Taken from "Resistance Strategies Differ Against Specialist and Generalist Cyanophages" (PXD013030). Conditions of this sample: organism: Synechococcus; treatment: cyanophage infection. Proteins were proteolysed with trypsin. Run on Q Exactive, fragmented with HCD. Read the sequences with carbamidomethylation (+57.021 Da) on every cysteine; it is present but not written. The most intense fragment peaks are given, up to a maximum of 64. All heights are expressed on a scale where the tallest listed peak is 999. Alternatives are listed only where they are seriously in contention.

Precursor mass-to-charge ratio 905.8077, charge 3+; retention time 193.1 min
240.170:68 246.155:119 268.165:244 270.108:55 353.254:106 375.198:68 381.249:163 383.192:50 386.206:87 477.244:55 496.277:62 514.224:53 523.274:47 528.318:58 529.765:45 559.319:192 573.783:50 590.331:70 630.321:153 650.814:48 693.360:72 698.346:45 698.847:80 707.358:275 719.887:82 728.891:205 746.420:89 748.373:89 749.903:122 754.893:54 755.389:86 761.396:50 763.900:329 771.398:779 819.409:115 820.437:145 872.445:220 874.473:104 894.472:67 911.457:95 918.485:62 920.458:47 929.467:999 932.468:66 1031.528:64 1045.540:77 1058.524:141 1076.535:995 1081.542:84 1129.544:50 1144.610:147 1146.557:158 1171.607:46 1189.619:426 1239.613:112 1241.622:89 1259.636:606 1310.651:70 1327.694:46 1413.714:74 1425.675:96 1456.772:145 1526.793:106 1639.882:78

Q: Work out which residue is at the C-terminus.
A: Arginine, written R.

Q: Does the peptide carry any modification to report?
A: No, none to report.

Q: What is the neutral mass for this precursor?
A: M = (m/z − 1.00728) × 3 = 2714.401 Da.

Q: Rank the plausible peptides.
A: LPEHIGVQGNVDPGLLFGTPDAIEAR
Match confidence: confident, 99%

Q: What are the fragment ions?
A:
929.467: y9
1076.535: y10
771.398: y7
1259.636: b12
1189.619: y11
763.900: b15++
707.358: b14++
268.165: int PGL
872.445: y8
728.891: y14++
559.319: y5
381.249: int PGLL
630.321: b12++
1144.610: b11
820.437: b16++
1456.772: y14
1058.524: y10-H2O
246.155: y2
1526.793: b15
874.473: b8
911.457: y9-H2O
746.420: b7
1241.622: b12-H2O
386.206: y7++
755.389: b15-NH3++
719.887: y14-H2O++
698.847: b14-NH3++
1639.882: b16
1045.540: b10
1413.714: b14
590.331: b5
375.198: y3
528.318: int PGLLF
270.108: int DPG
477.244: b4
754.893: b15-H2O++
383.192: int DPGL
523.274: b10++
1171.607: y11-H2O
698.346: b14-H2O++
529.765: y10-H2O++

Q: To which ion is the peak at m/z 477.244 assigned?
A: You are looking at b4 at m/z 477.244, which corresponds to the first 4 residues (LPEH), charge 1+.

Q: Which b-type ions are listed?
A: b4, b5, b7, b8, b10, b11, b12, b14, b15 and b16.

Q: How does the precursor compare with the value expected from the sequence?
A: Compared with the calculated m/z (905.8082), the error amounts to -0.6 ppm.